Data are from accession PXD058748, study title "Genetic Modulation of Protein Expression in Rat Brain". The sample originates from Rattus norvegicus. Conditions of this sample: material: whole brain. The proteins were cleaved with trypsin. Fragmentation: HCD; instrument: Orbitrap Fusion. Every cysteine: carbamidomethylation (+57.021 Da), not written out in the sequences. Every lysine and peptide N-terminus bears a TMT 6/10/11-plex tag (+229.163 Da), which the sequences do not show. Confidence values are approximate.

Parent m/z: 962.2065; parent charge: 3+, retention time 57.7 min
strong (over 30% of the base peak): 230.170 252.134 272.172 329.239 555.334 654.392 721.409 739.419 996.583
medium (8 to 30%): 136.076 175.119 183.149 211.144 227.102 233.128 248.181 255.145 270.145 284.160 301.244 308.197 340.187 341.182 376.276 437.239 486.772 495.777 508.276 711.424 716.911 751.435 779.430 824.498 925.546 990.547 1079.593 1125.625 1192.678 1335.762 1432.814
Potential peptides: {"VPEPSPATALPYPPLEATGLPSVVPR": 0.99}
Modifications: only the fixed ones
Error: +1.0 ppm
Matched intensity: 91%
Bonds covered: 14 of 25
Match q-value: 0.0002
From protein: VPS37B subunit of ESCRT-I (Vps37b, A0A8I6ACY9)
Residues: 185-210
Taxon: Rattus norvegicus
Observed mass: 2883.598 Da
Order not shown by the fragments: P2-E3, P4-S5, P6-A9, P11-Y12, P14-L15, G19-L20, P21-V24
Interpreted peaks:
136.076,imm(Y)
175.119,y1
183.149,int. LP-CO
211.144,int. LP
227.102,int. PE
230.170,tag ion
252.134,int. PAT-H2O
255.145,y2-NH3
270.145,int. PAT
272.172,y2
284.160,int. PSV
301.244,a1
308.197,int. PPL
329.239,b1
340.187,int. PLE
341.182,int. PATA
437.239,int. PPLE
508.276,int. PPLEA
555.334,b3
654.392,y6
711.424,a5
716.911,y14++
721.409,b5-H2O
739.419,b5
824.498,y8
925.546,y9
990.547,b8-H2O
996.583,y10
1079.593,b9
1125.625,y11
1192.678,b10
1335.762,y13
1432.814,y14